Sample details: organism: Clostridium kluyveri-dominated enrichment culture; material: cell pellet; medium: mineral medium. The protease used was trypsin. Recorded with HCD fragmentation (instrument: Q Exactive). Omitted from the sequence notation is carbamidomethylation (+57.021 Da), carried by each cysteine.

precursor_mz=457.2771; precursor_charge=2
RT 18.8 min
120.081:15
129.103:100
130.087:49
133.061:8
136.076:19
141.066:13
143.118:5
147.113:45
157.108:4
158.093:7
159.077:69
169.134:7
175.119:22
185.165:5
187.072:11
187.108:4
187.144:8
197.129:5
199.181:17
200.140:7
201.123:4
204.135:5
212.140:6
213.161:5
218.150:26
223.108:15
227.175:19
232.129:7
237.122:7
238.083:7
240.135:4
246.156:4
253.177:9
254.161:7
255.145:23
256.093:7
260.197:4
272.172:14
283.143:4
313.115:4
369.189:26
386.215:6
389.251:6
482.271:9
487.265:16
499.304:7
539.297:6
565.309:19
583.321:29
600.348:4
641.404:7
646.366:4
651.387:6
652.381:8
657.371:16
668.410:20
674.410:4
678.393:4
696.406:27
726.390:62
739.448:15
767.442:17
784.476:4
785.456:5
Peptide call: RPDITLAK
Estimated probability: 0.99
Mods: none
Formula: C40H72N12O12
Monoisotopic mass: 912.5393 Da
Bond coverage: 6 of 7
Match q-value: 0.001
Matched peaks: 129.103 -> y1-H2O, 130.087 -> y1-NH3, 147.113 -> y1, 200.140 -> y2-H2O, 201.123 -> y2-NH3, 218.150 -> y2, 254.161 -> b2, 369.189 -> b3, 482.271 -> b4, 565.309 -> b5-H2O, 583.321 -> b5, 668.410 -> a6, 678.393 -> b6-H2O, 696.406 -> b6, 739.448 -> a7, 767.442 -> b7